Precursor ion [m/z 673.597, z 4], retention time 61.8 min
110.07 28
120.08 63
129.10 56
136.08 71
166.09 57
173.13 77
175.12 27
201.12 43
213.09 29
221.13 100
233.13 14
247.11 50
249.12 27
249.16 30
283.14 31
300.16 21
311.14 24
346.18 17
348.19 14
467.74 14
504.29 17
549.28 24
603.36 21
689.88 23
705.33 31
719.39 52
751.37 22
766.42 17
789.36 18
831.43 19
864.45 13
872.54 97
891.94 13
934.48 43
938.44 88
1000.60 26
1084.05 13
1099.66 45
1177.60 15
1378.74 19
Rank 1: TFYIAEQVSHHPPISAFYVSNRK 90%
PTMs: none
Share of listed intensity explained: 33%
Backbone bonds with an ion: 6 of 22
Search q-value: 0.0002
Species: Homo sapiens
Precursor neutral mass: 2690.359 Da
Stretches of unproven order: T1-F2, Y3-I4, A5-H11, P12-F17, S20-K23
Fragment annotation:
110.07 28 immonium H
120.08 63 immonium F
129.10 56 y1-H2O
136.08 71 immonium Y
166.09 57 unassigned
173.13 77 unassigned
175.12 27 unassigned
201.12 43 unassigned
213.09 29 unassigned
221.13 100 a2
233.13 14 unassigned
247.11 50 unassigned
249.12 27 b2
249.16 30 unassigned
283.14 31 unassigned
300.16 21 unassigned
311.14 24 unassigned
346.18 17 unassigned
348.19 14 internal YIA
467.74 14 unassigned
504.29 17 y4
549.28 24 unassigned
603.36 21 y5
689.88 23 y12²⁺
705.33 31 unassigned
719.39 52 unassigned
751.37 22 unassigned
766.42 17 y6
789.36 18 unassigned
831.43 19 unassigned
864.45 13 unassigned
872.54 97 unassigned
891.94 13 unassigned
934.48 43 unassigned
938.44 88 unassigned
1000.60 26 unassigned
1084.05 13 y19²⁺
1099.66 45 unassigned
1177.60 15 unassigned
1378.74 19 y12

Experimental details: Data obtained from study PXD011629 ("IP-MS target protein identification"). The sample: material: SDS-PAGE gel band of immunoprecipitate; treatment: immunoprecipitation with monoclonal antibody; extract: antibody pull-down, in-gel digest. Proteolysis was carried out with trypsin. Fragmentation used: HCD.